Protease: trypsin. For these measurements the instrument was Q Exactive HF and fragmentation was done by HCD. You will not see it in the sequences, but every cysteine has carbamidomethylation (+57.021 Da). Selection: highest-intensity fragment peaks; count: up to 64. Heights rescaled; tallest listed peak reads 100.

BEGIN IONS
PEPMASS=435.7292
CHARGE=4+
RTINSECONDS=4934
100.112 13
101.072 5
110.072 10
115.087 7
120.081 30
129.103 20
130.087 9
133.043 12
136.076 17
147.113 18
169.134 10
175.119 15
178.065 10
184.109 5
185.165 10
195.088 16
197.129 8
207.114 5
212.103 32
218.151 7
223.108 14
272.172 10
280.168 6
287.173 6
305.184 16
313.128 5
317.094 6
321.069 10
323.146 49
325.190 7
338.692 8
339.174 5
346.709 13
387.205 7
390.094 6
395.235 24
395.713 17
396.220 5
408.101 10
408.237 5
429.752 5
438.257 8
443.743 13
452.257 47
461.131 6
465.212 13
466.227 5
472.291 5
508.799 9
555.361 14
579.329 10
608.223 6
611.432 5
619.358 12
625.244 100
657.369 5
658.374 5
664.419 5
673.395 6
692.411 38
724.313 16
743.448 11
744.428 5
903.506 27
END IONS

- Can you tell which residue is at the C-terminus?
  Lysine, K.

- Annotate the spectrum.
  y1 +K at 147.11; y2 +A at 218.15; y3 +S at 305.18; y4 +C at 465.21; y5 +C at 625.24; y5 2+ at 313.13; y6 +V at 724.31; b5 at 579.33; b6 +L at 692.41; b6 2+ at 346.71; b7 2+ +P at 395.24; b8 +N at 903.51; b8 2+ at 452.26; b9 2+ +L at 508.80; y1-H2O at 129.10; y1-NH3 at 130.09; y3-H2O at 287.17; y5-NH3 at 608.22; b8-NH3 2+ at 443.74; a6 at 664.42; int(PN-CO) at 184.11; int(PN) at 212.10; int(CC) at 321.07; int(LPN) at 325.19; int(CCS-H2O) at 390.09; int(CCS) at 408.10; immonium H at 110.07; immonium C(cam) at 133.04

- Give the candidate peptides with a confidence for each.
  KAHEILPNLVCCSAK
ID confidence: confident, 99%
Also possible: none